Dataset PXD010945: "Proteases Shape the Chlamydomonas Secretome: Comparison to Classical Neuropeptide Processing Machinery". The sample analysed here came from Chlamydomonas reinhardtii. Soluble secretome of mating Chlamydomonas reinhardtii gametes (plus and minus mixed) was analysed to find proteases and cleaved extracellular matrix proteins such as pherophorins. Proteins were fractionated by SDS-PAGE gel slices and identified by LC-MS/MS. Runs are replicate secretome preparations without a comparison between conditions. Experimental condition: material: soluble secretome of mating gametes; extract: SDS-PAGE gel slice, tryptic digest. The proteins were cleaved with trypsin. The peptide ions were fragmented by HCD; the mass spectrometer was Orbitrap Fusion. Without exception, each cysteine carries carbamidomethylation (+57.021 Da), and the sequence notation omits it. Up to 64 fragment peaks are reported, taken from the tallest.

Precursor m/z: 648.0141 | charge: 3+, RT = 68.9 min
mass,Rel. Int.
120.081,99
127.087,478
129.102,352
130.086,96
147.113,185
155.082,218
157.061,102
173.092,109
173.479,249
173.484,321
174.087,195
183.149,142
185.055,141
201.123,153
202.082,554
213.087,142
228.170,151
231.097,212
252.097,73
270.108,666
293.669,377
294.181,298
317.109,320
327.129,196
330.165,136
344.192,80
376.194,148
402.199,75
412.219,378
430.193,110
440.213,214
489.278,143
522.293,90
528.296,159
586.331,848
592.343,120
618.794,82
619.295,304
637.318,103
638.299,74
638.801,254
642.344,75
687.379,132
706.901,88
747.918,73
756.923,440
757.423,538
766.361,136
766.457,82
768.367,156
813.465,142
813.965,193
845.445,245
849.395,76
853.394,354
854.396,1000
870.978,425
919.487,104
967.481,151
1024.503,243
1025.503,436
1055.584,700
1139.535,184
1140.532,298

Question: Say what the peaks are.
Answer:
y4	376.194
y5	489.278
y6	586.331
y6^2+	293.669
y7	687.379
y7^2+	344.192
y9	845.445
y11	1055.584
y11^2+	528.296
y12^2+	592.343
y15^2+	756.923
y16^2+	813.465
y17^2+	870.978
b2	202.082
b3	317.109
b4	430.193
y15-H2O^2+	747.918
b2-NH3	185.055
b9-NH3	967.481
a2	174.087
a4	402.199
int DIT	330.165
int PLSGG	412.219
y15^2+ 13C	757.423
y16^2+ 13C	813.965

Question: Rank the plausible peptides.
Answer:
#1 NSDITEVKPIGTTPLSGGR - 0.99
Probable co-eluting peptide: GPDGLSEDEVFK, 2+, precursor 646.80. Ions: y1 147.113, b2 155.082, b3 270.108, y2 294.181, b4 327.129, b5 440.213, y4 522.293, y5 637.318, y6 766.361, y7 853.394